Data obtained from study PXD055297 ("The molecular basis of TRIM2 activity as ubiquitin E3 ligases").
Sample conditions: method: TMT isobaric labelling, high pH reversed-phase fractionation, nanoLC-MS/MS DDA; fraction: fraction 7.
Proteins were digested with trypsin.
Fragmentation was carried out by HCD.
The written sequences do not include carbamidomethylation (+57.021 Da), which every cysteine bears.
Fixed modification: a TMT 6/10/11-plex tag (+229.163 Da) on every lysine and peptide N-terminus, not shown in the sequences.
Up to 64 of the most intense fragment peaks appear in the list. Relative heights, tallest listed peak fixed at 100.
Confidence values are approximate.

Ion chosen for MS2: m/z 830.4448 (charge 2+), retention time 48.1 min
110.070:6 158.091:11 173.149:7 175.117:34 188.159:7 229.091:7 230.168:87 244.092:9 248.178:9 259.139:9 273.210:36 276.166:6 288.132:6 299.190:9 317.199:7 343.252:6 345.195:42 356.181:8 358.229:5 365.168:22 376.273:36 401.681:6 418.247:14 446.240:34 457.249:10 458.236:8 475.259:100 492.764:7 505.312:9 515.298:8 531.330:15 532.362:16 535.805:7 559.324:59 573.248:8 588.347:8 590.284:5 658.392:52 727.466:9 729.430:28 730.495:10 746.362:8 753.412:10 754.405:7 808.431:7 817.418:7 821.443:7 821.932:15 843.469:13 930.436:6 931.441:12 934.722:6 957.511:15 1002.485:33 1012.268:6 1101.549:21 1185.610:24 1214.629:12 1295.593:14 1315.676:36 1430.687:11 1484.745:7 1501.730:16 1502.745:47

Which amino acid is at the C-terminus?
It is arginine (R).

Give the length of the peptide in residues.
A total of 13 residues.

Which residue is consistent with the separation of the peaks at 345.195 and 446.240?
The separation is 101.045, consistent with threonine (T) at residue mass 101.048.

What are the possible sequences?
{"DTLVANNLDQATR": "very strong"}

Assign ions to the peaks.
475.259 y4; 230.168 cleaved tag; 559.324 b3; 658.392 b4; 345.195 b1; 1315.676 y12; 446.240 b2; 175.117 y1; 1002.485 y9; 729.430 b5; 1185.610 b9; 1101.549 y10; 821.932 precursor-NH3^2; 957.511 b7; 531.330 a3; 418.247 a2; 843.469 b6; 1214.629 y11; 931.441 y8; 158.091 y1-NH3; 457.249 y4-H2O; 244.092 internal-DQ; 259.139 y2-NH3; 458.236 y4-NH3; 573.248 y5-NH3; 821.443 precursor-H2O^2; 317.199 a1; 229.091 internal-NN; 817.418 y7; 276.166 y2; 590.284 y5

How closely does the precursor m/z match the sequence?
Theory gives m/z 830.4468; the error is then -2.4 ppm.